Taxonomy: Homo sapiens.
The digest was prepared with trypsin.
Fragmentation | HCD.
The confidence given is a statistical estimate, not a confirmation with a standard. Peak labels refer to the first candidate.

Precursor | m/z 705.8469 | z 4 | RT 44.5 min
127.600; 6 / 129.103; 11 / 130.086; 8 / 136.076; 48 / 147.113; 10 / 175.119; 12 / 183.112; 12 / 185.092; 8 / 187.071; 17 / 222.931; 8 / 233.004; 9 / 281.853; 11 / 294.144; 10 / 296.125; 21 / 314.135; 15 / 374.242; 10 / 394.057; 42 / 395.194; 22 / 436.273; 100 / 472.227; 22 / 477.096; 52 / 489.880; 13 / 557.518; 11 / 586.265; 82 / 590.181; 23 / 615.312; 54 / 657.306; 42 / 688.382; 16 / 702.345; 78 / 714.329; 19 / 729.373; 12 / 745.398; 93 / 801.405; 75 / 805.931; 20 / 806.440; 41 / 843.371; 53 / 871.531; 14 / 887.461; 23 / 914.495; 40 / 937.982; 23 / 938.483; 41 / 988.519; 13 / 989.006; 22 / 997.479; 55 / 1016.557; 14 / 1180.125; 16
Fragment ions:
* 147.113 = y1
* 374.242 = y3
* 871.531 = y7
* 436.273 = y7++
* 805.931 = y14++
* 887.461 = y15++
* 937.982 = y16++
* 988.519 = y17++
* 702.345 = y18+++
* 129.103 = y1-H2O
* 130.086 = y1-NH3
* 136.076 = Imm-Y
* 938.483 = y16++ isotope
Best match: MAASLNAGETTYSLEHASDLRVEVQK (strong, 90%)
PTMs: none; Monoisotopic mass: 2819.3760 Da; Mass error: -6.2 ppm; Bonds covered: 8 of 25